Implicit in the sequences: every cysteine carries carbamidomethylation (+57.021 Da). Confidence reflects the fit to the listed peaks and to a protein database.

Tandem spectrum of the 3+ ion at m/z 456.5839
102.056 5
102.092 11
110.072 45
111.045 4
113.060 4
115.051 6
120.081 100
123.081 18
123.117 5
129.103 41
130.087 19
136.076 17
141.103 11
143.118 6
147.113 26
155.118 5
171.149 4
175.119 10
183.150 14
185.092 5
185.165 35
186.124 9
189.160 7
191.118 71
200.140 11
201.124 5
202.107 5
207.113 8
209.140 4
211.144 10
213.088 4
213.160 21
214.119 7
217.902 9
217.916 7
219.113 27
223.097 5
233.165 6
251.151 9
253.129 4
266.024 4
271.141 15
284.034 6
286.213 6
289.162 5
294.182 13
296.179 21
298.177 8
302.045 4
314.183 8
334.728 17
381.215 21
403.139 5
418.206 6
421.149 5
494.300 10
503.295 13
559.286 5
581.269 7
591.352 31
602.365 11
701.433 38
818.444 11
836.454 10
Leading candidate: AFAK[+114.0429]SGTPLSFK 0.99
PTMs: a diglycine remnant of ubiquitin on K4 | Theoretical neutral mass: 1366.7245 Da | Backbone bonds with an ion: 7 of 11
Fragment assignments:
ion	m/z
immonium F	120.081
y1-H2O	129.103
y1-NH3	130.087
y1	147.113
a2	191.118
b2	219.113
y2	294.182
y5++	296.179
internal PLS	298.177
y3	381.215
y4	494.300
y5	591.352
y8-H2O	818.444
y8	836.454

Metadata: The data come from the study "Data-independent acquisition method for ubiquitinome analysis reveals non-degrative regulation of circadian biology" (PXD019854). Derived from Homo sapiens. Sample conditions: strain: U2OS; material: cells; treatment: MG132 (proteasome inhibitor); dose: 10 µM; time: 4 h; medium: DMEM with 10% fetal bovine serum; extract: diGly (K-ε-GG) antibody enrichment; fraction: pool P2. The enzyme used for digestion was trypsin. The mass spectrometer used was Q Exactive, with HCD as the fragmentation method.